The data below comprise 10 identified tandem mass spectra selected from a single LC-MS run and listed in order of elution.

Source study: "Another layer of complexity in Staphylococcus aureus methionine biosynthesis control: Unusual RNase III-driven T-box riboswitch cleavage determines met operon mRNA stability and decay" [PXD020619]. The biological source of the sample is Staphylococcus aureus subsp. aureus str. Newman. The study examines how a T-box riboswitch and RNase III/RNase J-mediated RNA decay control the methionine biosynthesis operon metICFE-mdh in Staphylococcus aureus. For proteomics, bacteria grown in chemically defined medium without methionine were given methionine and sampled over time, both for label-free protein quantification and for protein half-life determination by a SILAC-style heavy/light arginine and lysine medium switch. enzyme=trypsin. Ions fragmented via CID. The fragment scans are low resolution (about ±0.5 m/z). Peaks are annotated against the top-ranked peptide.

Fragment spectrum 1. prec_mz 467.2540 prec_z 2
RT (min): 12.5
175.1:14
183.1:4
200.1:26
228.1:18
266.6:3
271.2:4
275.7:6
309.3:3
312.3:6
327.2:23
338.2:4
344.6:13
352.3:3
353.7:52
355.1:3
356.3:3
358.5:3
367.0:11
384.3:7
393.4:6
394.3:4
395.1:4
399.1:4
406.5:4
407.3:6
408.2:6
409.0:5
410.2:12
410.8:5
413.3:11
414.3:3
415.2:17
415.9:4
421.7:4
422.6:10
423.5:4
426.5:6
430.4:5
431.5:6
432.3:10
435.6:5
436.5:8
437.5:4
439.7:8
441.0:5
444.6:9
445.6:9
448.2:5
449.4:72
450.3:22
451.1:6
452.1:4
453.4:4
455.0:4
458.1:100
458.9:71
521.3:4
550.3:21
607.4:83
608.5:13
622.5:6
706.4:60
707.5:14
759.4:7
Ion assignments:
precursor-H2O 2+: 458.1
y5: 607.4
y6: 706.4
y6 2+: 353.7
a2: 200.1
b3: 327.2
y4: 550.3
b2: 228.1
y6 iso1: 707.5
y1: 175.1
y5 iso1: 608.5
y7 2+: 410.2
y3: 413.3
b7: 759.4
b4: 384.3
b6: 622.5
y2: 312.3
b5: 521.3
a4: 356.3
b3-H2O: 309.3
y3 iso1: 414.3
Top candidate: NLVGHTHR, probability 0.99
Share of listed intensity explained: 55%; Species: Staphylococcus aureus; Order not fixed by the main ion series: none

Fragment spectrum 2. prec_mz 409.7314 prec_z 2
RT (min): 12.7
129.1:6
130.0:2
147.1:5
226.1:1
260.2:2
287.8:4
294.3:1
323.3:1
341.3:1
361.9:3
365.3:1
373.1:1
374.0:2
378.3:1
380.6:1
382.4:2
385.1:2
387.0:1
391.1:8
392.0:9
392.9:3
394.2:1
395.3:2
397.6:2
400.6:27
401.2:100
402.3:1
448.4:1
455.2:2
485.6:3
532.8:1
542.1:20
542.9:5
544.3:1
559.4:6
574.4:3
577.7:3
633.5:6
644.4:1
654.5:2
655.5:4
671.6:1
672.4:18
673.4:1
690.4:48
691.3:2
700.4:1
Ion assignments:
y7: 690.4
precursor-H2O 2+: 400.6
b6-NH3: 542.1
b7: 672.4
y1-H2O: 129.1
y6: 633.5
b6-NH3 iso1: 542.9
y1: 147.1
b7-NH3: 655.5
y2: 260.2
y7 iso1: 691.3
Top candidate: KGGQGMIK, probability 0.99
Share of listed intensity explained: 45%; Species: Staphylococcus aureus; Order not fixed by the main ion series: G3-M6

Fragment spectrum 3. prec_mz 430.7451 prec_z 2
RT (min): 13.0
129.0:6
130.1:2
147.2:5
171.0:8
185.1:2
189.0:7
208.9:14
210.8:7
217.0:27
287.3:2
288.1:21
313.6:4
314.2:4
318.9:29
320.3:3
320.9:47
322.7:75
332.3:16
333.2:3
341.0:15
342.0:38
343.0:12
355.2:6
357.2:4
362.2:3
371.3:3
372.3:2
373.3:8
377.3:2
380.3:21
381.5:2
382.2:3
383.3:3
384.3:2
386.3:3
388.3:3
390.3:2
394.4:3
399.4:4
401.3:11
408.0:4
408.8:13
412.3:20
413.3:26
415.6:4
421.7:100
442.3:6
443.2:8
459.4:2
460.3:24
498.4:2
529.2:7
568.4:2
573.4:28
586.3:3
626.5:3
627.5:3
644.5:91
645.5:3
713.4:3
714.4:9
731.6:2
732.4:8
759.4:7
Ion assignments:
precursor-H2O 2+: 421.7
y6: 644.5
y6 2+: 322.7
y5: 573.4
b2: 217.0
y4: 460.3
b3: 288.1
y7 2+: 380.3
y3: 332.3
b4: 401.3
b7: 714.4
y4-NH3: 443.2
a4: 373.3
y7: 759.4
b5: 529.2
a2: 189.0
y1: 147.2
y3-H2O: 314.2
y6 iso1: 645.5
b6: 586.3
Top candidate: TDALQGKK, probability 0.99
Share of listed intensity explained: 58%; Species: Staphylococcus aureus; Order not fixed by the main ion series: none

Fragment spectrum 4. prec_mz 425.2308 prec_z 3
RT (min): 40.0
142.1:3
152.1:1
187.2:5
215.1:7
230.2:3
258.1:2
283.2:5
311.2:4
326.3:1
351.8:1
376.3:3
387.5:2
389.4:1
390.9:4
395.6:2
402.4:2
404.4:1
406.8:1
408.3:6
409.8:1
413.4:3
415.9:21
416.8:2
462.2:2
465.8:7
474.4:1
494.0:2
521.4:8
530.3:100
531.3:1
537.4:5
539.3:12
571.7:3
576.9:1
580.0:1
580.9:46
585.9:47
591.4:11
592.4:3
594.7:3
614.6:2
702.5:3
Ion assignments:
y9 2+: 530.3
y10 2+: 580.9
y8 2+: 465.8
b2: 215.1
y7 2+: 408.3
a2: 187.2
y6: 702.5
Top candidate: LTEDIQGKVDR, probability 0.99
Share of listed intensity explained: 52%; Species: Staphylococcus aureus; Order not fixed by the main ion series: Q6-R11

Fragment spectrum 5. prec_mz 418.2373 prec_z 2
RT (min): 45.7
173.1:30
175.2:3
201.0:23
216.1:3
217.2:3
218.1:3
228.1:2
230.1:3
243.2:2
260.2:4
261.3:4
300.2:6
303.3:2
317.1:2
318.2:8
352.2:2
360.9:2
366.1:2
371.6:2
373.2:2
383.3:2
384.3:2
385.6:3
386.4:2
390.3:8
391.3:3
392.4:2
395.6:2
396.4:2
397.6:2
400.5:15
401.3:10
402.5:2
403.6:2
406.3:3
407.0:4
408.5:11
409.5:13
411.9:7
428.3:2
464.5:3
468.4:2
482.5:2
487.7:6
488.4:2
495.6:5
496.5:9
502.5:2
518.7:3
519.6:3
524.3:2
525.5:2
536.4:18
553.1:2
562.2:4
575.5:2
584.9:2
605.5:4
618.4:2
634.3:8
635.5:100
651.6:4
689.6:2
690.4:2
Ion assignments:
y5: 635.5
a2: 173.1
b2: 201.0
y4: 536.4
precursor-H2O 2+: 409.5
y3: 408.5
y3-H2O: 390.3
b3: 300.2
b5: 575.5
b6: 689.6
b4: 428.3
Top candidate: SIVQFNK, probability 0.99
Share of listed intensity explained: 55%; Species: Staphylococcus aureus; Order not fixed by the main ion series: S1-I2

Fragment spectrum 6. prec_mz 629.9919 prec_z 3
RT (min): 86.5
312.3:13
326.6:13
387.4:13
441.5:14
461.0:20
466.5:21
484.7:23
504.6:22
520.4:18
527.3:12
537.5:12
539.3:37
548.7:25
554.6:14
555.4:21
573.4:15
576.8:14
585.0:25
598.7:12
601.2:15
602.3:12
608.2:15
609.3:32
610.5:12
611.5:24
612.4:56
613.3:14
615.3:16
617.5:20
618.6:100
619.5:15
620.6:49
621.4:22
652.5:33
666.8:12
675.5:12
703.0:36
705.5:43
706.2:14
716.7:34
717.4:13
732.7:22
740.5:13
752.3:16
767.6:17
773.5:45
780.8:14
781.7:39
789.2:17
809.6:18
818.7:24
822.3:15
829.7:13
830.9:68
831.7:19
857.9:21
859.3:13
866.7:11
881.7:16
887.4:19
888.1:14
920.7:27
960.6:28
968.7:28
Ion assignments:
b6: 773.5
y4: 539.3
y5: 652.5
y8: 968.7
b7: 920.7
b12 2+: 732.7
b8 2+: 504.6
b14 2+ or y14-H2O 2+: 857.9
b4: 466.5
b7 2+: 461.0
b13 2+: 789.2
y6: 767.6
y7: 881.7
y7 2+: 441.5
b6 2+: 387.4
y2: 312.3
b11 2+: 675.5
y14 2+: 866.7
Top candidate: RPLVC[Carbamidomethyl]FFSNDLNIHR, probability 0.99
Share of listed intensity explained: 27%; Species: Staphylococcus aureus; Order not fixed by the main ion series: P2-V4, C5-F6, H14-R15

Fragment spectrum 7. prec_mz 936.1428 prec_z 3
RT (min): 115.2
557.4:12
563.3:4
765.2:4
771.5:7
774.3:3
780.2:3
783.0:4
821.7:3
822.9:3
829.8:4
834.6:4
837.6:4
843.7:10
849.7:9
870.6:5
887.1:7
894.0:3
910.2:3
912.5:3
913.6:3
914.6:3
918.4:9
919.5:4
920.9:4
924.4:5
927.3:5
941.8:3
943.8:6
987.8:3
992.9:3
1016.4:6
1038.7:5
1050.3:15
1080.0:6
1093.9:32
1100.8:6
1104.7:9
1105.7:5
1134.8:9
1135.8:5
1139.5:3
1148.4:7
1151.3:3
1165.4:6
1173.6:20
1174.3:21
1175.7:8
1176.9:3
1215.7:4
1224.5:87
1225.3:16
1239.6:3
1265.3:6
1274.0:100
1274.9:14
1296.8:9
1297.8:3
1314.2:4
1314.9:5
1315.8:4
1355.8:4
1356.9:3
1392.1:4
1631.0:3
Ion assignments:
y23 2+ or b23 2+: 1274.0
y22 2+: 1224.5
y20 2+: 1093.9
y21 2+: 1173.6
y19 2+: 1050.3
y10: 1134.8
y23 3+: 849.7
y10 iso1: 1135.8
Top candidate: FIVTC[Carbamidomethyl]SNVIDESGHLPNNIVSSYIK, probability 0.99
Share of listed intensity explained: 47%; Species: Staphylococcus aureus; Order not fixed by the main ion series: F1-I2, N7-L15, P16-K25

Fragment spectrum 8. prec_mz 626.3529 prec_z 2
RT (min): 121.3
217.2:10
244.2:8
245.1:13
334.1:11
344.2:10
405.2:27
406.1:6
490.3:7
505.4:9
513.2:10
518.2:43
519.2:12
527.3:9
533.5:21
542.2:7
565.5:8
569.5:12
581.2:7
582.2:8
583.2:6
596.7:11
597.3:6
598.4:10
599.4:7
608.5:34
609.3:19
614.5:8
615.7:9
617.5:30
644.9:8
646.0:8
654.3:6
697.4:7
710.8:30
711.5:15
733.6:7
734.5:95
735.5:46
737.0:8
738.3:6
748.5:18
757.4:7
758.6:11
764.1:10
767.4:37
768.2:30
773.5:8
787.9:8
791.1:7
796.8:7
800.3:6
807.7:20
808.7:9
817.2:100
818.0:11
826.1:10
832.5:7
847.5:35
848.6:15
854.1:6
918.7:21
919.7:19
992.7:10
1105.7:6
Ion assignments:
y6: 734.5
y6 iso1: 735.5
b5: 518.2
y7: 847.5
precursor-H2O 2+: 617.5
b4: 405.2
y8: 918.7
y9 2+: 533.5
y7 iso1: 848.6
b5 iso1: 519.2
b3: 334.1
a5: 490.3
b4 iso1: 406.1
b10: 1105.7
b6-H2O: 597.3
Top candidate: DAFALPYTIIK, probability 0.99
Share of listed intensity explained: 37%; Species: Staphylococcus aureus; Order not fixed by the main ion series: D1-A2, P6-I10

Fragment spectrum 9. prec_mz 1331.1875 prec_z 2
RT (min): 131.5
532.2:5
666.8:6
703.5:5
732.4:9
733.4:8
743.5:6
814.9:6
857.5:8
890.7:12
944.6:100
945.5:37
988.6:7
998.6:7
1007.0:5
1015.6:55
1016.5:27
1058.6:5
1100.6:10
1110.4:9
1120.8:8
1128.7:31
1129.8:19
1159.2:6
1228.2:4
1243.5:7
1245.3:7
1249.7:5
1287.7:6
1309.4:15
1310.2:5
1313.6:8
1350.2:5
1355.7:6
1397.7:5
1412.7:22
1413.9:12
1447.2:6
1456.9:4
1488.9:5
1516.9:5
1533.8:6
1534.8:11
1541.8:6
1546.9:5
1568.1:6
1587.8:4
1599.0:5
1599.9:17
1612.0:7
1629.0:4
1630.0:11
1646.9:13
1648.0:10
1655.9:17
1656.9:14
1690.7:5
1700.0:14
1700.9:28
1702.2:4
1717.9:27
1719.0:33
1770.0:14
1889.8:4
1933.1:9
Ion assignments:
y8: 944.6
y9: 1015.6
y8 iso1: 945.5
b17 iso1: 1719.0
y10: 1128.7
b17-NH3: 1700.9
y9 iso1: 1016.5
b17: 1717.9
y13: 1412.7
y10 iso1: 1129.8
y16: 1655.9
y16 iso1: 1656.9
b17-H2O: 1700.0
b16: 1646.9
y13 iso1: 1413.9
b16-NH3: 1630.0
b16 iso1: 1648.0
y6: 732.4
b9-H2O: 988.6
y9-NH3: 998.6
b15: 1533.8
y12: 1355.7
y14: 1541.8
b15-NH3: 1516.9
b12: 1249.7
y15: 1599.0
b16-H2O: 1629.0
Top candidate: IVTSELSYLGGEGNLLAPDETVLDR, probability 0.90
Share of listed intensity explained: 67%; Species: Staphylococcus aureus; Order not fixed by the main ion series: I1-L9, N14-L15, P18-D19, E20-R25

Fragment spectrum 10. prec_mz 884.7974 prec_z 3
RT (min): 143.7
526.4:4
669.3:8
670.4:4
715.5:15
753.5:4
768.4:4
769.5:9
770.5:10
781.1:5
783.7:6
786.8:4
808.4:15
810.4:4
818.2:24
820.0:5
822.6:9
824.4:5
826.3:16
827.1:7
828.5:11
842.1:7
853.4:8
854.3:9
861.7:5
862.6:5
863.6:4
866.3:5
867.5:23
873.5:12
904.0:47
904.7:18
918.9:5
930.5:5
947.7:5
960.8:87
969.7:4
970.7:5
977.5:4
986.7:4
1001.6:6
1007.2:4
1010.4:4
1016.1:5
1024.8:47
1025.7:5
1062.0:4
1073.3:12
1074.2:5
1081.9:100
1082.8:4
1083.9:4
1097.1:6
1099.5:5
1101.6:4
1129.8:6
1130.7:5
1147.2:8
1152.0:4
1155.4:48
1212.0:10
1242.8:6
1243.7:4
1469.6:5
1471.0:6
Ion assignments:
y20 2+: 1081.9
y18 2+: 960.8
y21 2+: 1155.4
y19 2+: 1024.8
y17 2+: 904.0
y15 2+: 818.2
b14 2+: 826.3
b6-H2O or y20-H2O 3+: 715.5
y22 3+: 808.4
b7-H2O: 828.5
y22 2+: 1212.0
y16 2+: 853.4
y10: 1001.6
b8-NH3: 930.5
y14 2+: 753.5
Top candidate: ETLFNQITAEEFDLISGLGKGEIK, probability 0.90
Share of listed intensity explained: 59%; Species: Staphylococcus aureus; Order not fixed by the main ion series: E1-T2, E11-L14, I15-K24